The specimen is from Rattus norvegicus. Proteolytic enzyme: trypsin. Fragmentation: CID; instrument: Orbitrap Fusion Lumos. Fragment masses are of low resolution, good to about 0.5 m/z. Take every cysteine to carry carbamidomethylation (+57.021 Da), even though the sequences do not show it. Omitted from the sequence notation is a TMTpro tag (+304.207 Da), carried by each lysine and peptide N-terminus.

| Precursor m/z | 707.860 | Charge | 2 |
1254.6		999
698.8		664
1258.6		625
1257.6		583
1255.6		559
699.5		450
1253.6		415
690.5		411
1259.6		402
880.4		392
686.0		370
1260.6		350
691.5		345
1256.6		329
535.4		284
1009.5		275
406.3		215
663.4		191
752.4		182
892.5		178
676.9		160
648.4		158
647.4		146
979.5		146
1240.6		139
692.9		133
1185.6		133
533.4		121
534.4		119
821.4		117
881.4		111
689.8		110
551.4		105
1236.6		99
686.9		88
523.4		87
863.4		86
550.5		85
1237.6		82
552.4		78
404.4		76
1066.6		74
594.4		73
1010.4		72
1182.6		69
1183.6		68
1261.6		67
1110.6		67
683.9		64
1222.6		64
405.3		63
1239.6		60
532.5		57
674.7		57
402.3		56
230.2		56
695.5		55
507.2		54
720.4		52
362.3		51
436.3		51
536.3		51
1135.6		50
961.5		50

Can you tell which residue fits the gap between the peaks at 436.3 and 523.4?
A gap of 87.1 fits serine (S), residue mass 87.0.

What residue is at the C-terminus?
R, arginine.

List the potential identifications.
TEQGTASSSSR (prob. 99%)

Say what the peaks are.
b1 at 406.3; y4 at 436.3; a2 at 507.2; y5 at 523.4; b2 at 535.4; b2 isotope at 536.3; y6 at 594.4; b3 at 663.4; y7 at 695.5; parent-H2O^2 at 698.8; b4 at 720.4; y8 at 752.4; b5 at 821.4; y9-NH3 at 863.4; y9 at 880.4; y9 isotope at 881.4; b6 at 892.5; b7-H2O at 961.5; b7 at 979.5; y10 at 1009.5; y10 isotope at 1010.4; b8 at 1066.6; b9-H2O at 1135.6; b10-H2O at 1222.6; b10 at 1240.6